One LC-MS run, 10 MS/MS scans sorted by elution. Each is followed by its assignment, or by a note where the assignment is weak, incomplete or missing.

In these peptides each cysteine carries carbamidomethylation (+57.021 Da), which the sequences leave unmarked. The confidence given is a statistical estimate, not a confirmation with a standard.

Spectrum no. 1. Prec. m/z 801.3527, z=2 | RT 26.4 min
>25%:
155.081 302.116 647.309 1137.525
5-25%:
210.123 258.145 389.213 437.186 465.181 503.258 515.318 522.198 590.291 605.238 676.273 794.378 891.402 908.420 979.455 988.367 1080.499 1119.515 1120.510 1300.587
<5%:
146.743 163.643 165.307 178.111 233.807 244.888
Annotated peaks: 155.081 is b2; 258.145 is y2-NH3; 302.116 is b3; 389.213 is y3; 437.186 is a4; 465.181 is b4; 503.258 is y4; 522.198 is b5; 590.291 is y5; 605.238 is b6-H2O; 647.309 is y6; 676.273 is b7-H2O; 794.378 is y7; 891.402 is y8-NH3; 908.420 is y8; 979.455 is y9; 1080.499 is y10; 1119.515 is y11-H2O; 1120.510 is y11-H2O isotope; 1137.525 is y11; 1300.587 is y12
Best hit: (+26)-AGM(ox)YGTANFGSNNQK [90%]
Modified residues: an acetaldehyde adduct on the N-terminus and oxidation on M3; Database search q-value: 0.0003; Protein match: Efflux transporter, RND family, MFP subunit (Fjoh_1267, A5FKH6); Order not fixed by the main ion series: A1-G2, N13-K15

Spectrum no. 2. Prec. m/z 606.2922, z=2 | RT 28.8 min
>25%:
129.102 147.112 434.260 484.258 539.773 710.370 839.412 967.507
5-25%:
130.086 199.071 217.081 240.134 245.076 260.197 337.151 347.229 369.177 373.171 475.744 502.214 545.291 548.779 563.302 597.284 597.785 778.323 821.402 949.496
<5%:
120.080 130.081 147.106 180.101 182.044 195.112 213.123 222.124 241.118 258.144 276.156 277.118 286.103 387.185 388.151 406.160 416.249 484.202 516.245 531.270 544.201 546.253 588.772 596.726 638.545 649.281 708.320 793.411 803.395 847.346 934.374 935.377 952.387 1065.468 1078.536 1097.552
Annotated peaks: 120.080 is imm. F; 129.102 is y1-H2O; 130.086 is y1-NH3; 147.112 is y1; 217.081 is a2; 240.134 is int EK-H2O; 245.076 is b2; 258.144 is int EK; 260.197 is y2; 277.118 is int EF; 347.229 is y3; 369.177 is int EKE-H2O; 373.171 is b3; 387.185 is int EKE; 388.151 is int EFE-H2O; 406.160 is int EFE; 416.249 is y4-H2O; 434.260 is y4; 475.744 is y8-NH3 2+; 484.202 is b4-H2O; 484.258 is y8 2+; 502.214 is b4; 539.773 is y9-H2O 2+; 545.291 is y5-H2O; 548.779 is y9 2+; 563.302 is y5; 597.284 is p-H2O 2+; 597.785 is p-NH3 2+; 649.281 is b5; 710.370 is y6; 778.323 is b6; 821.402 is y7-H2O; 839.412 is y7; 847.346 is b7-H2O; 934.374 is b8-H2O; 935.377 is b8-H2O isotope; 949.496 is y8-H2O; 952.387 is b8; 967.507 is y8; 1065.468 is b9; 1078.536 is y9-H2O
Best hit: N(deam)EKEFESSLK [99%]
Modified residues: deamidation on N1; Chemical formula: C52H82N12O21; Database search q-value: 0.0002; Protein match: Sec translocon accessory complex subunit YajC (Fjoh_2203, A5FHU0); Order not fixed by the main ion series: none

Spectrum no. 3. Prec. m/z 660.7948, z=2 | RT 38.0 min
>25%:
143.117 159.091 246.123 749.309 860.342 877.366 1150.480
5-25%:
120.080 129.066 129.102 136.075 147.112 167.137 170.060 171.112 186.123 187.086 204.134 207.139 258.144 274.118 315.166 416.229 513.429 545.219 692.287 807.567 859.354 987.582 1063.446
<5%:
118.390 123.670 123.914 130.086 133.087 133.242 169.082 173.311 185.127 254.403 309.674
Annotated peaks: 120.080 is imm. F; 129.102 is y1-H2O; 130.086 is y1-NH3; 143.117 is a2; 147.112 is y1; 159.091 is imm. W; 171.112 is b2; 186.123 is y2-H2O; 204.134 is y2; 246.123 is int SW-CO; 258.144 is b3; 274.118 is int SW; 315.166 is y3-H2O; 545.219 is y5; 692.287 is y6; 749.309 is y7; 859.354 is y8-H2O; 860.342 is y8-NH3; 877.366 is y8; 1063.446 is y9; 1150.480 is y10
Best hit: GISWQGFN(-nh3)DEGK [70%] or none of these [30%]

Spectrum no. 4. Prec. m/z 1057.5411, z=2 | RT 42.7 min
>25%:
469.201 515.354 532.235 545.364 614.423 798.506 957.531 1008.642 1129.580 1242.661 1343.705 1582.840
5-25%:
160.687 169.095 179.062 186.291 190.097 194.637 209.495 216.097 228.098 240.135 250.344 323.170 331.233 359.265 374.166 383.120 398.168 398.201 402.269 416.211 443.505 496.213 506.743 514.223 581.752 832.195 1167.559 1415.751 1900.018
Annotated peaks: 169.095 is int AP; 216.097 is int TN; 228.098 is b3-H2O; 240.135 is int APA; 331.233 is y3; 374.166 is int ASTN; 402.269 is y4; 514.223 is b6-H2O; 515.354 is y5; 532.235 is b6; 614.423 is y6; 957.531 is y9; 1129.580 is y11; 1242.661 is y12; 1343.705 is y13; 1582.840 is y16
Best hit: SASTNAPAATLGDNNDVLAALK [90%]
Modified residues: none; Chemical formula: C88H148N26O34; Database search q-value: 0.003; Protein match: 30S ribosomal protein S1 (rpsA, A5FG81); Order not fixed by the main ion series: S1-A6, P7-A9, G12-D13, N14-D16, A20-K22

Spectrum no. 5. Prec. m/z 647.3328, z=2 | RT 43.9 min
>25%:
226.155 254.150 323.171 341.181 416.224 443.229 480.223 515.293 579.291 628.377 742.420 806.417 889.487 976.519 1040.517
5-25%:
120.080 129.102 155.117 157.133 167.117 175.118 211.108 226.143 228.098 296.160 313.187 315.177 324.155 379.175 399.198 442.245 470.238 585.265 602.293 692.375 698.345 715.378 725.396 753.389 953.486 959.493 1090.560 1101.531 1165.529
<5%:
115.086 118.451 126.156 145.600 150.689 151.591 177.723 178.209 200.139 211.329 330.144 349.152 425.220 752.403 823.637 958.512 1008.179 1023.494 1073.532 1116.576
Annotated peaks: 120.080 is imm. F; 175.118 is y1; 226.155 is a2; 254.150 is b2; 313.187 is a3; 315.177 is y3-CH4SO; 323.171 is b3-H2O; 324.155 is b3-NH3; 341.181 is b3; 349.152 is int NSF; 379.175 is y3; 416.224 is y4-CH4SO; 470.238 is b4-H2O; 480.223 is y4; 515.293 is y5-CH4SO; 579.291 is y5; 585.265 is b5-NH3; 602.293 is b5; 628.377 is y6-CH4SO; 692.375 is y6; 698.345 is b6-NH3; 715.378 is b6; 742.420 is y7-CH4SO; 806.417 is y7; 889.487 is y8-CH4SO; 953.486 is y8; 976.519 is y9-CH4SO; 1023.494 is y9-NH3; 1040.517 is y9; 1090.560 is y10-CH4SO; 1101.531 is b10-H2O
Best hit: (+26)-INSFNLVTGM(ox)R [85%] or none of these [15%]
Modified residues: an acetaldehyde adduct on the N-terminus and oxidation on M10; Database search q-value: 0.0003; Protein match: Outer membrane transport energization protein ExbD (Fjoh_0492, A5FMP3); Order not fixed by the main ion series: I1-N2, G9-M10

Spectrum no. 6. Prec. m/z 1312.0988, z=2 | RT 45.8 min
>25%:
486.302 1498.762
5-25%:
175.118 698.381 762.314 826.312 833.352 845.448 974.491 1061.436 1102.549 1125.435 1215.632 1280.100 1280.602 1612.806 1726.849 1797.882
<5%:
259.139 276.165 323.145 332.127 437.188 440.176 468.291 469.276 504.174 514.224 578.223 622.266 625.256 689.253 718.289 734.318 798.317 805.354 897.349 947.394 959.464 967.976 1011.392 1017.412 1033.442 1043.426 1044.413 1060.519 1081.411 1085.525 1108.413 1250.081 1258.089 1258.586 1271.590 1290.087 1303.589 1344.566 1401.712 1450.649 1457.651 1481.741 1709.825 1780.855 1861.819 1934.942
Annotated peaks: 175.118 is y1; 259.139 is y2-NH3; 276.165 is y2; 323.145 is int GQH; 332.127 is b3; 437.188 is int HANN; 440.176 is b5-CH4SO; 468.291 is y4-H2O; 469.276 is y4-NH3; 486.302 is y4; 504.174 is b5; 625.256 is b7-CH4SO; 689.253 is b7; 698.381 is y6; 762.314 is b8-CH4SO; 798.317 is a8; 826.312 is b8; 833.352 is b9-CH4SO; 845.448 is y7; 897.349 is b9; 947.394 is b10-CH4SO; 959.464 is y16-NH3 2+; 967.976 is y16 2+; 974.491 is y8; 1011.392 is b10; 1060.519 is y18 2+; 1061.436 is b11-CH4SO; 1085.525 is y9-NH3; 1102.549 is y9; 1108.413 is b11-NH3; 1125.435 is b11; 1215.632 is y10; 1280.100 is p-CH4SO 2+; 1280.602 is p-CH4SO 2+ isotope; 1303.589 is p-NH3 2+; 1344.566 is b13-CH4SO; 1401.712 is y11; 1457.651 is b14-CH4SO; 1481.741 is y12-NH3; 1498.762 is y12; 1612.806 is y13; 1709.825 is y14-NH3; 1726.849 is y14; 1780.855 is y15-NH3; 1797.882 is y15; 1861.819 is b17-CH4SO; 1934.942 is y16
Best hit: (+26)-TGM(ox)GDGQHANNPWLQEFPDPITR [90%]
Modified residues: an acetaldehyde adduct on the N-terminus and oxidation on M3; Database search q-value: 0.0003; Protein match: 4Fe-4S ferredoxin, iron-sulfur binding domain protein (Fjoh_1635, A5FJF2); Order not fixed by the main ion series: T1-M3, G4-D5, G6-Q7, P18-D19, P20-I21

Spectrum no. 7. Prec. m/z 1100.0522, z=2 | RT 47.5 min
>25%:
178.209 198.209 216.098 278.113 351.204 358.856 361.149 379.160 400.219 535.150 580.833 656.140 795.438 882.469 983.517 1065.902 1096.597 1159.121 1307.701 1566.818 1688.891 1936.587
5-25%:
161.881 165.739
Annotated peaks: 216.098 is int NT; 278.113 is b2; 351.204 is y3; 361.149 is b3-H2O; 379.160 is b3; 400.219 is int NTAL; 795.438 is y7; 882.469 is y8; 983.517 is y9; 1096.597 is y10; 1307.701 is y12
Best hit: YNTALAGSNPNLTSPLSFGFK [90%]
Modified residues: none; Chemical formula: C100H151N25O31; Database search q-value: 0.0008; Protein match: Uncharacterized protein (Fjoh_3442, A5FEB7); Order not fixed by the main ion series: Y1-N2, A4-N9, P10-N11, P15-F18, G19-K21

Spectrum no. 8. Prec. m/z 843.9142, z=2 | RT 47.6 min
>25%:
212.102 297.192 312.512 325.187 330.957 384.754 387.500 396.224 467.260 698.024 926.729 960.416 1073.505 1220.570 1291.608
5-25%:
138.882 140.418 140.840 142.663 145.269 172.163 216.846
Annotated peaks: 212.102 is b3; 297.192 is a4; 325.187 is b4; 396.224 is b5; 467.260 is b6; 960.416 is y8; 1073.505 is y9; 1220.570 is y10; 1291.608 is y11
Best hit: (+26)-AGGIAAFIDAEHAFDR [40%] or none of these [60%]

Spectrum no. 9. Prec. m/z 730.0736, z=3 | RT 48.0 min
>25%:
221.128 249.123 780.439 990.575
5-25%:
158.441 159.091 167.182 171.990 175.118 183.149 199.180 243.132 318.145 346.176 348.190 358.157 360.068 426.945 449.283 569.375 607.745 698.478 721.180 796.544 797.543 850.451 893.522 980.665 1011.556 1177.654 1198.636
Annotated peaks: 159.091 is imm. W; 175.118 is y1; 221.128 is a2; 243.132 is int EL; 249.123 is b2; 346.176 is int PTF; 348.190 is b3; 780.439 is y6; 893.522 is y7; 990.575 is y8; 1011.556 is b9
Best hit: TFVVGKHELWPIPTFFIR selected as M+1 [90%]
Modified residues: none; Chemical formula: C109H159N25O23; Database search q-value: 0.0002; Protein match: RagB/SusD domain protein (Fjoh_3524, A5FE35); Order not fixed by the main ion series: T1-F2, V4-L9, P13-I17

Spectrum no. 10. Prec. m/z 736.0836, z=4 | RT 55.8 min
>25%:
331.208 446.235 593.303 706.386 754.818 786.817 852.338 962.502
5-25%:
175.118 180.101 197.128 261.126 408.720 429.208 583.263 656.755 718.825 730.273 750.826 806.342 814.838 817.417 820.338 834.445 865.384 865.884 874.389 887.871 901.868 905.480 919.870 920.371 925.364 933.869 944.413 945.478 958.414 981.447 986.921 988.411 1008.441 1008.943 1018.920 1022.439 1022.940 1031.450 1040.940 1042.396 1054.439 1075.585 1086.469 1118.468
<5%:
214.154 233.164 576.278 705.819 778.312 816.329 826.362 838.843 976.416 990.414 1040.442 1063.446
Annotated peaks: 175.118 is y1; 197.128 is b2-CH4SO; 261.126 is b2; 331.208 is y3; 408.720 is y7-H2O 2+; 429.208 is y4-NH3; 446.235 is y4; 576.278 is y5-NH3; 593.303 is y5; 706.386 is y6; 817.417 is y7-NH3; 834.445 is y7; 865.384 is y16-H2O 2+; 865.884 is y16-NH3 2+; 874.389 is y16 2+; 905.480 is y8; 945.478 is y9-NH3; 962.502 is y9; 981.447 is y18 2+; 1063.446 is b9-H2O; 1075.585 is y10
Best hit: LM(ox)NTENNFTLPGADMYLGAQLFDGVR plus a calcium ion in place of two protons (+37.947 Da), site not determined [40%] or none of these [60%]

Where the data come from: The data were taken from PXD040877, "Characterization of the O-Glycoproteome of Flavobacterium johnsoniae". Sample origin: Flavobacterium johnsoniae UW101. Experimental condition: strain: UW101; extract: SDS-PAGE gel bands, trypsin digest. Proteins were subjected to digestion with trypsin. Recorded on Orbitrap Fusion Lumos.